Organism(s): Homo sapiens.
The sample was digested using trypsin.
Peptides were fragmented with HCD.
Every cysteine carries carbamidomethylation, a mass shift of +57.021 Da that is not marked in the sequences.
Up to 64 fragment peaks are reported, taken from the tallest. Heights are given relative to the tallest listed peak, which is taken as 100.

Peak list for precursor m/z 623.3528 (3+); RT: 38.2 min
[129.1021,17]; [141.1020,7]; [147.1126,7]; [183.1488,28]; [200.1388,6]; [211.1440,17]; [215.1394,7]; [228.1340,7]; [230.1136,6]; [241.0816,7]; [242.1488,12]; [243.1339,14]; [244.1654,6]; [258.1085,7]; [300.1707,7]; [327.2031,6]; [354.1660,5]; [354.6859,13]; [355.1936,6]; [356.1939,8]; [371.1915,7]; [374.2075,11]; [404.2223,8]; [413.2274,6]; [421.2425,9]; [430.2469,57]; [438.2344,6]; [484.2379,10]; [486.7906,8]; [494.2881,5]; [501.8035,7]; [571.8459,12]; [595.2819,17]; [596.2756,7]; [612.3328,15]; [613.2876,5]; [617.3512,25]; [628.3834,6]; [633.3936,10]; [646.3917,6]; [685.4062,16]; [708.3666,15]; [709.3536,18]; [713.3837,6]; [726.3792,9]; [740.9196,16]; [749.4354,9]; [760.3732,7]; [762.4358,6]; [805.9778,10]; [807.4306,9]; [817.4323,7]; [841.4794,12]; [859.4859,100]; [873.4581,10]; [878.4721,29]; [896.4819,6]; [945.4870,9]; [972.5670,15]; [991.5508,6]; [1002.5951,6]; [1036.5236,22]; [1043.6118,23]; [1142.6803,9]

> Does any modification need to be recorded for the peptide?
Nope.

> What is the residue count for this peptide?
Residue count: 16.

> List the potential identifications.
QELQNLVAIPEKEKTK, probability 99%

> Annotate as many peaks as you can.
y1-H2O 129.1021
y1 147.1126
internal-IP-CO 183.1488
internal-NL-CO 200.1388
internal-IP 211.1440
internal-EL-CO 215.1394
internal-NL 228.1340
a2 230.1136
b2-NH3 241.0816
internal-LQ 242.1488
internal-EL 243.1339
b2 258.1085
internal-NLV 327.2031
b3-NH3 354.1660
internal-LQN 356.1939
b3 371.1915
y7-H2O^2 421.2425
y7^2 430.2469
internal-PEKE 484.2379
y8^2 486.7906
y10^2 571.8459
b5-H2O 595.2819
b5-NH3 596.2756
internal-PEKEK 612.3328
b5 613.2876
prec-H2O^3 617.3512
y11^2 628.3834
y5 633.3936
y12^2 685.4062
b6-H2O 708.3666
b6-NH3 709.3536
internal-PEKEKT 713.3837
b6 726.3792
y13-NH3^2 740.9196
y13^2 749.4354
y6 762.4358
y14^2 805.9778
b7-H2O 807.4306
y7-H2O 841.4794
y7 859.4859
b8-H2O 878.4721
b8 896.4819
y8 972.5670
b9-H2O 991.5508
y9 1043.6118
y10 1142.6803

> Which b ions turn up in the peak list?
b2, b3, b5, b6 and b8.

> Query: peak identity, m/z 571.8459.
The peak at m/z 571.8459 is the ion y10^2, which here means the last 10 residues (VAIPEKEKTK), charge 2+.

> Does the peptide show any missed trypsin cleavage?
Uncut after K12 and K14; total 2.